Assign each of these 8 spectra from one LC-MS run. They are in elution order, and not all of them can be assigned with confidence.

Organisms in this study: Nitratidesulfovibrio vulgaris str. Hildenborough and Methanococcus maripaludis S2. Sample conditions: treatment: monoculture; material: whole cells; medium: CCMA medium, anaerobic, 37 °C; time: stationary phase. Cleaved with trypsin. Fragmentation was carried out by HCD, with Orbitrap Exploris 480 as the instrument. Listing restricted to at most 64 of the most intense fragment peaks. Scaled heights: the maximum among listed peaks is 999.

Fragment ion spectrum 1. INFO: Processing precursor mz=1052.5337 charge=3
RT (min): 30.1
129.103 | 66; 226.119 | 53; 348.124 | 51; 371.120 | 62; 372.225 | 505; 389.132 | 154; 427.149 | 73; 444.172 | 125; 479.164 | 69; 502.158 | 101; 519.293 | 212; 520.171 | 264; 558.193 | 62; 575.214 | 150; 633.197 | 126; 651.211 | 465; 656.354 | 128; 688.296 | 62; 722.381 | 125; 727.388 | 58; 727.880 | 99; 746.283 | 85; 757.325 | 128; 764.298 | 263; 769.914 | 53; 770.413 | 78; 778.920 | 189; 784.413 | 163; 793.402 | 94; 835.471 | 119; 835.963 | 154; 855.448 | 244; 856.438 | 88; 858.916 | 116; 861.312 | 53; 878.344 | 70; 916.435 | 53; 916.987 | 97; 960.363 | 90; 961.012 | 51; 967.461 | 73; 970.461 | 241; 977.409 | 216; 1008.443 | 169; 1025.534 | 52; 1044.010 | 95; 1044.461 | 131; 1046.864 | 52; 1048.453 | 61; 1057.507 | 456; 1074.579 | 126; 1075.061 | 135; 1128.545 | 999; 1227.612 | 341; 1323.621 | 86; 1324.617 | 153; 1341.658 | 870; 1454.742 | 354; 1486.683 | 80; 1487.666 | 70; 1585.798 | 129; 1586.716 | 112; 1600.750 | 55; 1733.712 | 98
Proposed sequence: AKRAPMAIMESEKIIYSEVPEDEEVYK
Reliability: 60%
Fragment annotation: 129.103 y1-H2O | 722.381 b13^2 | 769.914 b14-H2O^2 | 770.413 b14-NH3^2 | 778.920 b14^2 | 835.471 b15^2 | 916.987 b16^2 | 1008.443 y8 | 1046.864 precursor-NH3^3 | 1074.579 b19^2 | 1323.621 y11 | 1486.683 y12
Probably co-isolated: GDTDMMINVASDAGAHFPQK, charge 2, m/z 1052.98; its peaks: 372.225 y3 | 389.132 b4 | 656.354 y5 | 764.298 b7 | 784.413 y7 | 878.344 b8 | 1048.453 b10 | 1585.798 y15

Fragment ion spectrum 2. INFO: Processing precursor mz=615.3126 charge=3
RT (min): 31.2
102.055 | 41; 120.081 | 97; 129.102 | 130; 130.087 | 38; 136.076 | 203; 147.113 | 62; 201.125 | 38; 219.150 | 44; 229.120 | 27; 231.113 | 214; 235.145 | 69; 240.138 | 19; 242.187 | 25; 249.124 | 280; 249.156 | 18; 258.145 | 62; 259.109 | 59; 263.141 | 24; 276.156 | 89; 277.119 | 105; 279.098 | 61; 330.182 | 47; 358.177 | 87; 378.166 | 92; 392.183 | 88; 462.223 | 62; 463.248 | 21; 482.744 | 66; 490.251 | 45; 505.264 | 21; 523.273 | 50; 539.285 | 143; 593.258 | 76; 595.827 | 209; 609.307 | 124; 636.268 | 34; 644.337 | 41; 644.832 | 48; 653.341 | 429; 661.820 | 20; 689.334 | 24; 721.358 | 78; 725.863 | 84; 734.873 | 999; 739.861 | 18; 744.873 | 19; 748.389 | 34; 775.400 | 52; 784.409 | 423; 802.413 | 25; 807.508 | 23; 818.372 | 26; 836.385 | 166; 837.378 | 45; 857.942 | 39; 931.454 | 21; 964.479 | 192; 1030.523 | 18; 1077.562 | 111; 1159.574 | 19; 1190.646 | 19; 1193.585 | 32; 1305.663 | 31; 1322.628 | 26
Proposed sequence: EFVYDILKDKMGEEK
Reliability: 99%
Fragment annotation: 102.055 a1 | 120.081 immonium F | 129.102 y1-H2O | 130.087 y1-NH3 | 136.076 immonium Y | 147.113 y1 | 201.125 internal DI-CO | 229.120 internal DI | 235.145 internal VY-CO | 242.187 internal LK | 249.124 a2 | 258.145 y2-H2O | 259.109 b2-H2O | 263.141 internal VY | 276.156 y2 | 277.119 b2 | 279.098 internal YD | 358.177 b3-H2O | 378.166 internal VYD | 392.183 internal YDI | 462.223 y4 | 482.744 y8^2 | 490.251 y12^3 | 505.264 internal YDIL | 523.273 y13^3 | 539.285 y9^2 | 593.258 y5 | 595.827 y10^2 | 609.307 precursor-H2O^3 | 636.268 b5-H2O | 644.337 y11-H2O^2 | 644.832 y11-NH3^2 | 653.341 y11^2 | 721.358 y6 | 725.863 y12-H2O^2 | 734.873 y12^2 | 775.400 y13-H2O^2 | 784.409 y13^2 | 818.372 y7-H2O | 836.385 y7 | 857.942 y14^2 | 964.479 y8 | 1077.562 y9 | 1190.646 y10 | 1305.663 y11

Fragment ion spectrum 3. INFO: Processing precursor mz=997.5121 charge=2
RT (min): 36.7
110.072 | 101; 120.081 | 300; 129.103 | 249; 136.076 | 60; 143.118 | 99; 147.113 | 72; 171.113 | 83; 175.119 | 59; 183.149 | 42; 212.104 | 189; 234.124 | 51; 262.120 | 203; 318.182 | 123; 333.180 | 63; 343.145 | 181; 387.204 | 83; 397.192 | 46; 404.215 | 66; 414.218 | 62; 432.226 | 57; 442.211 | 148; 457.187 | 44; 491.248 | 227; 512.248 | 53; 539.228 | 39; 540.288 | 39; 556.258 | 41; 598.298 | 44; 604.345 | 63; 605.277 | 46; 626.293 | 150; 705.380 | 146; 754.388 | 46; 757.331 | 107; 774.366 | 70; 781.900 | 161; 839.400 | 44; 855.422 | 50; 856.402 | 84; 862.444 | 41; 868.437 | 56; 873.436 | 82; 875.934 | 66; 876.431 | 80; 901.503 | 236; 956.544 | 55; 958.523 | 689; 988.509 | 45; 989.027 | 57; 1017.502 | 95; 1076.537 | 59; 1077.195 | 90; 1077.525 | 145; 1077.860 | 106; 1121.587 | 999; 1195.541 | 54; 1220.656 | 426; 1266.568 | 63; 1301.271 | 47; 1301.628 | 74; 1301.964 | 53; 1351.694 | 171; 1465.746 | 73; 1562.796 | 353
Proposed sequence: GIFNPNMVYGPVTISAGEK
Reliability: 99%
Fragment annotation: 120.081 immonium F | 129.103 y1-H2O | 136.076 immonium Y | 143.118 a2 | 147.113 y1 | 171.113 b2 | 212.104 internal NP | 234.124 internal FN-CO | 262.120 internal FN | 318.182 b3 | 333.180 y3 | 343.145 internal PNM | 404.215 y4 | 414.218 b4-H2O | 432.226 b4 | 442.211 internal PNMV | 457.187 internal NPNM | 491.248 y5 | 512.248 b5-NH3 | 605.277 internal PNMVY | 626.293 b6-NH3 | 705.380 y7 | 757.331 b7-NH3 | 774.366 b7 | 781.900 y15^2 | 855.422 b8-H2O | 856.402 b8-NH3 | 873.436 b8 | 901.503 y9 | 958.523 y10 | 988.509 precursor-H2O^2 | 1121.587 y11 | 1220.656 y12 | 1351.694 y13 | 1465.746 y14 | 1562.796 y15

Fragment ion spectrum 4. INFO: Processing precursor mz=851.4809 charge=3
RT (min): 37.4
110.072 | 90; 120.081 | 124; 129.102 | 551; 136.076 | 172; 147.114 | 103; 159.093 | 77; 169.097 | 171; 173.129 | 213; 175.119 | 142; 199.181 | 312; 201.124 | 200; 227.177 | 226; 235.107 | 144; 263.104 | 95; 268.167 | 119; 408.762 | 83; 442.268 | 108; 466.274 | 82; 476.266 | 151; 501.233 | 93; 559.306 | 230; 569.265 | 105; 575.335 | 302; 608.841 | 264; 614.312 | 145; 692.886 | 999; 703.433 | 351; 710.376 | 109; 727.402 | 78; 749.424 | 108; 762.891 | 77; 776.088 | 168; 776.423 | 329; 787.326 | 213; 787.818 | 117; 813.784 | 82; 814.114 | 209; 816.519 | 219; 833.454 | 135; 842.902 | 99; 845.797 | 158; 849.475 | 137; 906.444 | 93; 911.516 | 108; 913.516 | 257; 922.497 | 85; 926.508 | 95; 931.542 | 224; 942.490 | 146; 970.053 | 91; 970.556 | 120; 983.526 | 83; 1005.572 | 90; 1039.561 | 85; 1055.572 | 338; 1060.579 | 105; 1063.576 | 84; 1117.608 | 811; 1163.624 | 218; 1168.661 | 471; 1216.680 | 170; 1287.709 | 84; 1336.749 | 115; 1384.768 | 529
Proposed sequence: LLNSDALKAEIPAVGEDIKVMGLR
Reliability: 99%
Fragment annotation: 169.097 internal PA | 175.119 y1 | 199.181 a2 | 227.177 b2 | 268.167 internal PAV | 408.762 y7^2 | 442.268 internal LKAE | 466.274 y8^2 | 476.266 y4 | 559.306 y10^2 | 575.335 y5 | 608.841 y11^2 | 614.312 b6 | 692.886 y13^2 | 703.433 y6 | 710.376 b7-NH3 | 727.402 b7 | 749.424 y14^2 | 776.088 y22^3 | 776.423 y22^3 M+1 | 813.784 y23^3 | 814.114 y23^3 M+1 | 816.519 y7 | 845.797 precursor-NH3^3 | 849.475 y16^2 | 913.516 y17^2 | 931.542 y8 | 970.053 y18^2 | 970.556 y18^2 M+1 | 1005.572 y19^2 | 1055.572 b10 | 1060.579 y9 | 1117.608 y10 | 1163.624 y22^2 | 1168.661 b11 | 1216.680 y11 | 1287.709 y12 | 1336.749 b13 | 1384.768 y13

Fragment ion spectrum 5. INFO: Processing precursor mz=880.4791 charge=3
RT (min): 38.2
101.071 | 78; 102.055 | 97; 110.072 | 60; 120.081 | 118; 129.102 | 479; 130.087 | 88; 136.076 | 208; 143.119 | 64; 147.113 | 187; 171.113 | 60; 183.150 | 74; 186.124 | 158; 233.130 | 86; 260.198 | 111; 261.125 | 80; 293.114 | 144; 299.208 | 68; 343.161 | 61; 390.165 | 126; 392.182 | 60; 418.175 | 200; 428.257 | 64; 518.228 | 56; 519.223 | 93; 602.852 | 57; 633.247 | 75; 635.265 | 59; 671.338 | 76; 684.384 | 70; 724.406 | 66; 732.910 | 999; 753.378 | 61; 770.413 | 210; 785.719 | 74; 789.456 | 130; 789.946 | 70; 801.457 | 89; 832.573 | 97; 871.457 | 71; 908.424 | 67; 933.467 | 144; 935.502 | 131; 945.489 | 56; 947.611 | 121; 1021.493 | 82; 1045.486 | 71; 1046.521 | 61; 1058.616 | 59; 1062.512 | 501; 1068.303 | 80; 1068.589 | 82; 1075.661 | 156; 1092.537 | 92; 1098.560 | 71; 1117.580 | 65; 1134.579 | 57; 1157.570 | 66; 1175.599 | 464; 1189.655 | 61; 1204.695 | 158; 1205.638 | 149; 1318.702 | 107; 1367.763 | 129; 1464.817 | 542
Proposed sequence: GKLENEVYEIPYEQDFKIALLK
Reliability: 99%
Fragment annotation: 101.071 immonium Q | 102.055 immonium E | 120.081 immonium F | 129.102 y1-H2O | 130.087 y1-NH3 | 136.076 immonium Y | 147.113 y1 | 186.124 b2 | 233.130 internal PY-CO | 260.198 y2 | 261.125 internal PY | 293.114 internal YE | 299.208 b3 | 343.161 internal NEV | 390.165 internal PYE | 392.182 internal EVY | 428.257 b4 | 518.228 internal PYEQ | 602.852 y10^2 | 671.338 b6 | 684.384 y11^2 | 724.406 y12-NH3^2 | 732.910 y12^2 | 753.378 b7-NH3 | 770.413 b7 | 789.456 y13^2 | 832.573 y7 | 933.467 b8 | 935.502 y15^2 | 1045.486 b9-NH3 | 1058.616 y9-NH3 | 1062.512 b9 | 1075.661 y9 | 1098.560 b18^2 | 1157.570 b10-H2O | 1175.599 b10 | 1204.695 y10 | 1367.763 y11 | 1464.817 y12

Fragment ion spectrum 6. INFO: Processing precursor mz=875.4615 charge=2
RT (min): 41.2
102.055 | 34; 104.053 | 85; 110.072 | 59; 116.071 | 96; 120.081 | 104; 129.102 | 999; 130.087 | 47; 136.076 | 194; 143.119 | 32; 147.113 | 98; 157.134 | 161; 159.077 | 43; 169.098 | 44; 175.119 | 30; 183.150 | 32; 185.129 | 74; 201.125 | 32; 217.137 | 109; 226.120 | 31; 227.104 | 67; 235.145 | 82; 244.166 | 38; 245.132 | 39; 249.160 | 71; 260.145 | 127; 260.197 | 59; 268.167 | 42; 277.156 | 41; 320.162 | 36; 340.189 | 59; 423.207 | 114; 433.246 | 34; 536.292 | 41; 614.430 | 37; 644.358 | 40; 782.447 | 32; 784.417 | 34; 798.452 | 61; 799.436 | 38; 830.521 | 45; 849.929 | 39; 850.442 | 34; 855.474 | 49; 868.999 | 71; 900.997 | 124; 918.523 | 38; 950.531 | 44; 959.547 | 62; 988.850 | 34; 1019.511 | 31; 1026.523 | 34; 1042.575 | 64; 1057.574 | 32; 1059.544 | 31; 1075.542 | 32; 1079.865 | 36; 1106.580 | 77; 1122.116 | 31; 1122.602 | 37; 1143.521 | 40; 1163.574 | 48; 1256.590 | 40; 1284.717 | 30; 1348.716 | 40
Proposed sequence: MKFGIEFVPNEPITK
Reliability: 45%
Lower-ranked matches: LMIREM[+15.9949]EETLVELK [5%]
More than one peptide fits the precursor and some of the fragments.
Fragment annotation (first sequence): 102.055 immonium E | 104.053 immonium M | 120.081 immonium F | 129.102 y1-H2O | 130.087 y1-NH3 | 147.113 y1 | 260.145 b2 | 798.452 y7 | 1163.574 b10

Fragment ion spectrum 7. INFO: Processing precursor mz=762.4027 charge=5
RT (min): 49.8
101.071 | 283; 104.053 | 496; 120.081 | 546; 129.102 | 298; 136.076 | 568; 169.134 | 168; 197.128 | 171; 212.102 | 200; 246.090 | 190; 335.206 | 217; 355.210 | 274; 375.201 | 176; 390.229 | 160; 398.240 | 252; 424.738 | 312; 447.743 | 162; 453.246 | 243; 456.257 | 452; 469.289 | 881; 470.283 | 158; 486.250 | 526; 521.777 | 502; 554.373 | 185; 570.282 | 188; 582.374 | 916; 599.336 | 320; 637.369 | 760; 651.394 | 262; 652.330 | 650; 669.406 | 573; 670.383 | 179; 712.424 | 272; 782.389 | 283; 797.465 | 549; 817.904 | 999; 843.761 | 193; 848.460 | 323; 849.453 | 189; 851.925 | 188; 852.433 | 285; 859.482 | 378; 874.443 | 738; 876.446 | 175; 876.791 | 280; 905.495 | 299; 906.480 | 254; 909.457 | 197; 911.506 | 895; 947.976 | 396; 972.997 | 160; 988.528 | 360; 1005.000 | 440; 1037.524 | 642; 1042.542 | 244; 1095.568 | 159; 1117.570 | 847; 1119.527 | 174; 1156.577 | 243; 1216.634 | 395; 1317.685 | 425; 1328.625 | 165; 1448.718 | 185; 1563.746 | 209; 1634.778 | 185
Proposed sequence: MGPEQVEEVAKKMVEEIKPDFIVYIGPNPAAPGPK
Reliability: 60%
Fragment annotation: 101.071 immonium Q | 104.053 immonium M | 120.081 immonium F | 129.102 y1-H2O | 136.076 immonium Y | 398.240 y4 | 424.738 y9^2 | 453.246 y10^2 | 637.369 y7 | 848.460 y9 | 876.446 b23^3 | 905.495 y10
Probably co-isolated: RIAQLSQNMNFLADMTVEEFLIMHAK, charge 4, m/z 763.39; its peaks: 355.210 y3 | 469.289 b4 | 486.250 y4 | 582.374 b5 | 599.336 y5 | 669.406 b6 | 712.424 y6 | 797.465 b7 | 859.482 y7 | 911.506 b8 | 988.528 y8 | 1042.542 b9 | 1117.570 y9 | 1216.634 y10 | 1317.685 y11

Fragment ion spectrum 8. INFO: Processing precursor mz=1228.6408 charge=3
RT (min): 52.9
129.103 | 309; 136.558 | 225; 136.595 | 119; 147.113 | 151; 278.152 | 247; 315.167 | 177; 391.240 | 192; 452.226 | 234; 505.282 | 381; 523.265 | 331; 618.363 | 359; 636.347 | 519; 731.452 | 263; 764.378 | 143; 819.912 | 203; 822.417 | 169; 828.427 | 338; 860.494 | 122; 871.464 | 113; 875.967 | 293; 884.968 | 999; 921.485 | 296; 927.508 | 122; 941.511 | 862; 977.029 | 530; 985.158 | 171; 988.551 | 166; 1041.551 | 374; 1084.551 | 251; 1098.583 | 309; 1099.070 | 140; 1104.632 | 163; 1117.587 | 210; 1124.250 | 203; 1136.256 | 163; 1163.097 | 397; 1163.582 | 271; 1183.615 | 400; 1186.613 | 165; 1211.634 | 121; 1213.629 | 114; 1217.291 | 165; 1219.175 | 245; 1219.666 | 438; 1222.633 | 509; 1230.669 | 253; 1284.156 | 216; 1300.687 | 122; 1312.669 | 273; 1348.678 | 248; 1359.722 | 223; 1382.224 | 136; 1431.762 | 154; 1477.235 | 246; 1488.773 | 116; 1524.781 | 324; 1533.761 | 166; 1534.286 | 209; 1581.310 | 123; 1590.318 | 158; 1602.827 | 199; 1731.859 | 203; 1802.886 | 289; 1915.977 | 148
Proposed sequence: KADHAIGEVYVETNKLLAENEELEQEILNLMK
Reliability: 99%
Fragment annotation: 129.103 y1-H2O | 147.113 y1 | 278.152 y2 | 315.167 b3 | 391.240 y3 | 452.226 b4 | 505.282 y4 | 523.265 b5 | 618.363 y5 | 636.347 b6 | 731.452 y6 | 764.378 b14^2 | 819.912 b15-NH3^2 | 822.417 b8 | 828.427 b15^2 | 860.494 y7 | 875.967 b16-H2O^2 | 884.968 b16^2 | 921.485 b9 | 941.511 b17^2 | 977.029 b18^2 | 988.551 y8 | 1041.551 b19^2 | 1084.551 b10 | 1098.583 b20^2 | 1117.587 y9 | 1163.097 b21^2 | 1183.615 b11 | 1186.613 y20^2 | 1222.633 precursor-H2O^3 | 1230.669 y10 | 1284.156 b23^2 | 1300.687 y22^2 | 1312.669 b12 | 1348.678 b24^2 | 1359.722 y11 | 1382.224 y23^2 | 1431.762 y24^2 | 1477.235 b26^2 | 1488.773 y12 | 1524.781 y26^2 | 1533.761 b27^2 | 1581.310 y27^2 | 1590.318 b28^2 | 1602.827 y13 | 1731.859 y14 | 1802.886 y15 | 1915.977 y16